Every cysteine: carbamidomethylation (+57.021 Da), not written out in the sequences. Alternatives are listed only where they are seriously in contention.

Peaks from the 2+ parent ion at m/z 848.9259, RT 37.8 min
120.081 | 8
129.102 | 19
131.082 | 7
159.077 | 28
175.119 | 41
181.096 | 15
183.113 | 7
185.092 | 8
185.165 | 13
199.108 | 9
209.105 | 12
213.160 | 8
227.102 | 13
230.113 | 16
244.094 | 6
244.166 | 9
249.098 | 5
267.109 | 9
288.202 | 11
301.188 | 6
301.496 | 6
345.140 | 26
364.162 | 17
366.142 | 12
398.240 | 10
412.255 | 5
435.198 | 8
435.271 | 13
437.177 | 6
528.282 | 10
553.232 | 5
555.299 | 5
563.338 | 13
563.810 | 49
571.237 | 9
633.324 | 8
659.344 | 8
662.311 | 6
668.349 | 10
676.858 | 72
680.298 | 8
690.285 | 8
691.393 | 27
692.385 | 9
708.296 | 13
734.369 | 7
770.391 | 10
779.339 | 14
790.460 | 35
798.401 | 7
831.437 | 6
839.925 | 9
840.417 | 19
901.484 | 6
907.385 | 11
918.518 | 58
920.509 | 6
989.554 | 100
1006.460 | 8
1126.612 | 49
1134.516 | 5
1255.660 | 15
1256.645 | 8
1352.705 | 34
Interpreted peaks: y1 +R at 175.119 | y2 +L at 288.202 | y3 +F at 435.271 | y4 +Q at 563.338 | y5 +Q at 691.393 | y6 +V at 790.460 | y7 +Q at 918.518 | y8 +A at 989.554 | y9 +H at 1126.612 | y9²⁺ at 563.810 | y10 +E at 1255.660 | y11 +P at 1352.705 | y11²⁺ at 676.858 | y12²⁺ +D at 734.369 | y14²⁺ +GA at 798.401 | b2 +TG at 159.077 | b3 +A at 230.113 | b4 +D at 345.140 | b6 +PE at 571.237 | b7 +H at 708.296 | b8 +A at 779.339 | b9 +Q at 907.385 | b10 +V at 1006.460 | b11 +Q at 1134.516 | y7-NH3 at 901.484 | y9-NH3²⁺ at 555.299 | y11-NH3²⁺ at 668.349 | b6-H2O at 553.232 | b7-H2O at 690.285 | a2 at 131.082 | a7 at 680.298 | precursor-H2O²⁺ at 839.925 | precursor-NH3²⁺ at 840.417 | internal PE-CO at 199.108 | internal HA at 209.105 | internal PE at 227.102 | internal GAD at 244.094 | internal EH-H2O at 249.098 | internal EH at 267.109 | internal PEH at 364.162 | internal PEHA at 435.198 | imm. F at 120.081
Candidate sequences: {"TGADPEHAQVQQFLR": "99%"}
Modifications: none
Monoisotopic mass: 1695.8329 Da
Matched intensity: 81%
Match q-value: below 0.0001
Measured neutral mass: 1695.837 Da
Residues whose order the peaks leave open: none

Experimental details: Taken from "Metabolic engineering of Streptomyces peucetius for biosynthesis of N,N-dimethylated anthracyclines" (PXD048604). Sample: Streptomyces peucetius subsp. caesius. Proteolysis was carried out with trypsin. The spectra come from Q Exactive HF, and fragmentation was by HCD.